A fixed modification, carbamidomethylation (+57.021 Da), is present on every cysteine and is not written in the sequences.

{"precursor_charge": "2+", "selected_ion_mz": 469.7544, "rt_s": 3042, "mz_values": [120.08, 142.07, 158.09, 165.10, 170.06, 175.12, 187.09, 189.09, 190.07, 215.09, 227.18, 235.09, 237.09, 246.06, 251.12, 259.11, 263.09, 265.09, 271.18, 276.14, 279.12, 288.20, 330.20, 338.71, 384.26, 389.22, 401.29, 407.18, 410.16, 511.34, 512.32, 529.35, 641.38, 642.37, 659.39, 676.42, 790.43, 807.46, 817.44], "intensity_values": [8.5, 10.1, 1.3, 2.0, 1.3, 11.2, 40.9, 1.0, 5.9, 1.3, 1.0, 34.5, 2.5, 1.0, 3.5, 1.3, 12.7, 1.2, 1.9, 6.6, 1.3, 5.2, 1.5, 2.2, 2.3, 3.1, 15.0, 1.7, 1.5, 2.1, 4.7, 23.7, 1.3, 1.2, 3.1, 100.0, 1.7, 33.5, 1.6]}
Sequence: MMFQLLR, 99%
Modified residues: none
Theoretical neutral mass: 937.4878 Da
Precursor error: +6.9 ppm
Bonds covered: 6 of 6
Source protein: Cyclin-dependent kinase 6 (CDK6, Q00534)
Position in protein: 125-131
Neutral mass: 937.494 Da
Ions assigned:
* 120.08 = imm(F)
* 158.09 = y1-NH3
* 175.12 = y1
* 227.18 = int. LL
* 235.09 = a2
* 251.12 = int. MF-CO
* 263.09 = b2
* 271.18 = y2-NH3
* 276.14 = int. FQ
* 279.12 = int. MF
* 288.20 = y2
* 330.20 = y5-NH3++
* 338.71 = y5++
* 384.26 = y3-NH3
* 389.22 = int. FQL
* 401.29 = y3
* 407.18 = int. MFQ
* 410.16 = b3
* 511.34 = y4-H2O
* 512.32 = y4-NH3
* 529.35 = y4
* 659.39 = y5-NH3
* 676.42 = y5
* 790.43 = y6-NH3
* 807.46 = y6

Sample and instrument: The sample was taken from Homo sapiens. Precursors were fragmented using HCD.